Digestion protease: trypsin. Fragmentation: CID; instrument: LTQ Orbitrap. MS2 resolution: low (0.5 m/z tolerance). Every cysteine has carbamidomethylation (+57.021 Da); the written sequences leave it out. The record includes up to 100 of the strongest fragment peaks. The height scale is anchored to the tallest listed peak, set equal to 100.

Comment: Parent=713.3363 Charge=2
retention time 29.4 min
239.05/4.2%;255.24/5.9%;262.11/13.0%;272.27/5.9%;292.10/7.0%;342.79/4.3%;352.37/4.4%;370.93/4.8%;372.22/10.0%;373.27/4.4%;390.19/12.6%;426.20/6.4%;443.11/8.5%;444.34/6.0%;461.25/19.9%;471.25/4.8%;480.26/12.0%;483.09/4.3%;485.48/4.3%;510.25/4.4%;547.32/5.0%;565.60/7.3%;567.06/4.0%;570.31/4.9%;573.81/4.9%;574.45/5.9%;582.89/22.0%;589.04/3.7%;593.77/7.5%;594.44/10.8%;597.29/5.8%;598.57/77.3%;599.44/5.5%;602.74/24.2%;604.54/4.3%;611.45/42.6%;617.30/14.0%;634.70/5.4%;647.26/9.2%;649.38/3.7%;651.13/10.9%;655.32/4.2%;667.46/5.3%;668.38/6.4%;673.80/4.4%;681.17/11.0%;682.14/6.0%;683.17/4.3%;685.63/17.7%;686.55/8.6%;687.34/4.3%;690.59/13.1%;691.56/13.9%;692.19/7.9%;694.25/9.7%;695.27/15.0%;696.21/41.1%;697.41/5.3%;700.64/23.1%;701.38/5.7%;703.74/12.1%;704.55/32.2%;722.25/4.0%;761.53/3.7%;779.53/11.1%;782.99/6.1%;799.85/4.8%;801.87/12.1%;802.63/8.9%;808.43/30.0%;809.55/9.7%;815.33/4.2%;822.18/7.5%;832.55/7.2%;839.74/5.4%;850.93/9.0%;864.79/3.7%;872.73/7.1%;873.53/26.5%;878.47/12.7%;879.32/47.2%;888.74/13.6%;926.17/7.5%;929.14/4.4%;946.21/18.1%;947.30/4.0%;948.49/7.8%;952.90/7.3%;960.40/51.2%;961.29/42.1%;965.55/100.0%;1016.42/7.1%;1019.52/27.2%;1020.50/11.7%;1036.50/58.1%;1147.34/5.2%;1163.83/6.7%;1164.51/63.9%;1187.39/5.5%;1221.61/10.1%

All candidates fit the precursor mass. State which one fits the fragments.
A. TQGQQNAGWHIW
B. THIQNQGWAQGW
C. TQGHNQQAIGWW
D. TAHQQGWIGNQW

THIQNQGWAQGW (B). Matched b and y fragment ions: 4 for A, 21 for B, 5 for C and 6 for D.

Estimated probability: 99%
Ion assignments:
262.11: y2
390.19: y3
461.25: y4
647.26: y5
239.05: b2
480.26: b4
594.44: b5
779.53: b7
965.55: b8
1036.50: b9
1164.51: b10
582.89: b10(2+)
1221.61: b11
611.45: b11(2+)
372.22: y3-H2O
443.11: y4-H2O
815.33: y7-NH3
948.49: b8-NH3
1019.52: b9-NH3
704.55: p-H2O(2+)
1020.50: b9-NH3 13C